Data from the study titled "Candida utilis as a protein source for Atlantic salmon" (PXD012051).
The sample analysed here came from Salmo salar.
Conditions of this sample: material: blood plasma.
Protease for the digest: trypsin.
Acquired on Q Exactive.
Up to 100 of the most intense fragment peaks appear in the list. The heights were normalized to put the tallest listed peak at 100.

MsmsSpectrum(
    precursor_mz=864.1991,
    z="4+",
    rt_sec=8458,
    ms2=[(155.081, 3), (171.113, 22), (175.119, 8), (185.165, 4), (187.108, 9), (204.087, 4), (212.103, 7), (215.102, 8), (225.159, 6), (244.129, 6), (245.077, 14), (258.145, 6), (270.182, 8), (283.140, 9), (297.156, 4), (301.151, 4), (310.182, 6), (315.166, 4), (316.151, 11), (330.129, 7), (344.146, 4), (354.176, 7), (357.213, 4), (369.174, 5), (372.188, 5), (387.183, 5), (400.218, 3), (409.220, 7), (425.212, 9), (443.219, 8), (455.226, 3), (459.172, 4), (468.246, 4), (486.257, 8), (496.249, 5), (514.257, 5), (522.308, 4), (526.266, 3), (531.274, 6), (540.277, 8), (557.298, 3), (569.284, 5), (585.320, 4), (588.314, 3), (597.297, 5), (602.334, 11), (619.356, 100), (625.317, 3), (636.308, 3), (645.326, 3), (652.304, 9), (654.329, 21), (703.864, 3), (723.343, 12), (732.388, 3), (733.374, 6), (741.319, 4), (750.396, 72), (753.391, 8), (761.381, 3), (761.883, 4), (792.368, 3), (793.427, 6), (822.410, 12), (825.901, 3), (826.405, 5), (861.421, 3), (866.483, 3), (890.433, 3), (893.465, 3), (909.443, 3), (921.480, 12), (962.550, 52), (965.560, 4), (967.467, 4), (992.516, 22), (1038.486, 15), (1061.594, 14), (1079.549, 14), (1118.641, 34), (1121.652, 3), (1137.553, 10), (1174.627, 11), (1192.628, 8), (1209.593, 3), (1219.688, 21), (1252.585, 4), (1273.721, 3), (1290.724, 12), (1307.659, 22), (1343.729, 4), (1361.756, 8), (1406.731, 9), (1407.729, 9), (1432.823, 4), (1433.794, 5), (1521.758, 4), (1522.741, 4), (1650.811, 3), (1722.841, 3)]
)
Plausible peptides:
1. VAVSEVAHQASLDVDEAGATAAAATGVVLMPLSFR, probability 0.99
Mods: none
Chemical formula: C150H245N41O50S
Monoisotopic mass: 3452.7610 Da
Precursor error: +1.8 ppm
Protein: Thyroxine-binding globulin (LOC106580072, A0A1S3NL72)
Peak identities:
- 171.113: b2
- 175.119: y1
- 187.108: int. VS
- 215.102: int. DV
- 244.129: int. ATA
- 245.077: int. DE
- 258.145: int. AVS
- 270.182: b3
- 301.151: int. AGAT
- 310.182: y5 2+
- 315.166: int. ATAA
- 316.151: int. VSE
- 330.129: int. DVD
- 344.146: int. VDE
- 357.213: b4
- 400.218: int. QASL
- 409.220: y3
- 459.172: int. DVDE
- 468.246: b5-H2O
- 486.257: b5
- 522.308: y4
- 531.274: b11-H2O 2+
- 540.277: b11 2+
- 585.320: b6
- 602.334: y5-NH3
- 619.356: y5
- 645.326: b13-H2O 2+
- 654.329: b13 2+
- 703.864: b14 2+
- 732.388: y6-H2O
- 733.374: y6-NH3
- 750.396: y6
- 761.381: b15 2+
- 761.883: b15 2+ isotope
- 793.427: b8
- 825.901: b16 2+
- 826.405: b16 2+ isotope
- 861.421: b17 2+
- 921.480: b9
- 962.550: y8
- 967.467: b20-NH3 2+
- 992.516: b10
- 1079.549: b11
- 1118.641: y10
- 1174.627: b12-H2O
- 1192.628: b12
- 1219.688: y11
- 1290.724: y12
- 1307.659: b13
- 1361.756: y13
- 1406.731: b14
- 1407.729: b14 isotope
- 1521.758: b15
- 1650.811: b16